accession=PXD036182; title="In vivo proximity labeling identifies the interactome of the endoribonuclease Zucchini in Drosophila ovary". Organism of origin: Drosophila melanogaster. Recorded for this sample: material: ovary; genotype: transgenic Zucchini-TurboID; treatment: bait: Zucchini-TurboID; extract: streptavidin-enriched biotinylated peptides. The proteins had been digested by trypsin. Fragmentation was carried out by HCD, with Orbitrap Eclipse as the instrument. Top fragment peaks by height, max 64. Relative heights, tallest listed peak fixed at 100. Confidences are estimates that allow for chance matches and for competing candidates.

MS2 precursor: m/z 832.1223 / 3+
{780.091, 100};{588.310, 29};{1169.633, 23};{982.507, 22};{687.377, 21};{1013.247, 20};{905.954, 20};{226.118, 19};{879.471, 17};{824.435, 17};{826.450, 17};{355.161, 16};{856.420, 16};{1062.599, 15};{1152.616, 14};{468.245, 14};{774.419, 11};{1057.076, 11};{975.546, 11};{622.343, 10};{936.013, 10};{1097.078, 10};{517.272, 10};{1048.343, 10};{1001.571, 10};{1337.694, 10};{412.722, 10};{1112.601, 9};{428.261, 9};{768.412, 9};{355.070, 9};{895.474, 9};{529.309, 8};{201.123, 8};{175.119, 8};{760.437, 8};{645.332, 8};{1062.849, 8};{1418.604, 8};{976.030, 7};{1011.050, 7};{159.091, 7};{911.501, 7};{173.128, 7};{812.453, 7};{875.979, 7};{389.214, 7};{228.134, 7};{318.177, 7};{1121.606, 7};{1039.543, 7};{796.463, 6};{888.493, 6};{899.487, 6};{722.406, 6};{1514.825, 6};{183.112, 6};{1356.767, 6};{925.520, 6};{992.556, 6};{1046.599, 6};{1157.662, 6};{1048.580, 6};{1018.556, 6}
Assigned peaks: y3 = 318.177, y4 = 389.214, y6 = 517.272, y7 = 588.310, y8 = 687.377, y9 = 824.435, y9(2+) = 412.722, y10 = 895.474, y11 = 982.507, y13 = 1152.616, y15 = 1337.694, y18(2+) = 879.471, y19(2+) = 936.013, y20(2+) = 992.556, y21(2+) = 1057.076, y23(2+) = 1169.633, y23(3+) = 780.091, b10 = 1157.662, y22-17(2+) = 1112.601, p-17(3+) = 826.450, internal VAG = 228.134, internal PQE = 355.161, internal PQEI = 468.245
Proposed peptide: GVPQEIIH[+57.0215]LIGQGISAHVAGAAGNK - likely, 70%; alternatively other - unlikely, 30%
Precursor neutral mass: 2493.345 Da